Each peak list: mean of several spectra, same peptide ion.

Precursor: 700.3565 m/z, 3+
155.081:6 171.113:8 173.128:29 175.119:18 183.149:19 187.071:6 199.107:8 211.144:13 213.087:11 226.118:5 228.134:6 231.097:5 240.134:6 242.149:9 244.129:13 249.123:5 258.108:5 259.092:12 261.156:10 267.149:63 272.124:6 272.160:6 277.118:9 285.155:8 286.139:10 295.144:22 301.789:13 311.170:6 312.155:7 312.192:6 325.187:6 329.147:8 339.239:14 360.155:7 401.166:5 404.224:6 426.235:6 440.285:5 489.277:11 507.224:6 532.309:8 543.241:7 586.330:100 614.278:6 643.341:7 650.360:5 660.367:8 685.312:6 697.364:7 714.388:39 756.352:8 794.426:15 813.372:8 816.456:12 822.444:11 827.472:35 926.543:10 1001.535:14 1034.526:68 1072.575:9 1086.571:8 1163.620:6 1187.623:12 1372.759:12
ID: DGIDAAAAAGVTC[+57.0215]VIQPGGSIR
Assignment confidence: 0.99
Competing matches: none
Theoretical neutral mass: 2098.0477 Da
Share of listed intensity explained: 37%
From protein: Bifunctional purine biosynthesis protein PurH (purH, P15639)
Location: 483-504
Stretches of unproven order: D1-I3, G18-I21
Ions assigned:
155.081 6 ?
171.113 8 ?
173.128 29 ?
175.119 18 y1
183.149 19 ?
187.071 6 ?
199.107 8 ?
211.144 13 ?
213.087 11 ?
226.118 5 ?
228.134 6 internal AGV
231.097 5 ?
240.134 6 ?
242.149 9 ?
244.129 13 ?
249.123 5 ?
258.108 5 internal DAA
259.092 12 ?
261.156 10 ?
267.149 63 ?
272.124 6 ?
272.160 6 ?
277.118 9 ?
285.155 8 y6-NH3^2+
286.139 10 b3
295.144 22 ?
301.789 13 ?
311.170 6 ?
312.155 7 ?
312.192 6 ?
325.187 6 ?
329.147 8 internal DAAA
339.239 14 ?
360.155 7 ?
401.166 5 b4
404.224 6 ?
426.235 6 ?
440.285 5 ?
489.277 11 y5
507.224 6 ?
532.309 8 ?
543.241 7 b6
586.330 100 y6
614.278 6 b7
643.341 7 ?
650.360 5 ?
660.367 8 ?
685.312 6 b8
697.364 7 y7-NH3
714.388 39 y7
756.352 8 b9
794.426 15 ?
813.372 8 b10
816.456 12 ?
822.444 11 ?
827.472 35 y8
926.543 10 y9
1001.535 14 ?
1034.526 68 ?
1072.575 9 ?
1086.571 8 y10
1163.620 6 ?
1187.623 12 y11
1372.759 12 ?

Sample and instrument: The specimen is from Escherichia coli. Fragmentation = HCD.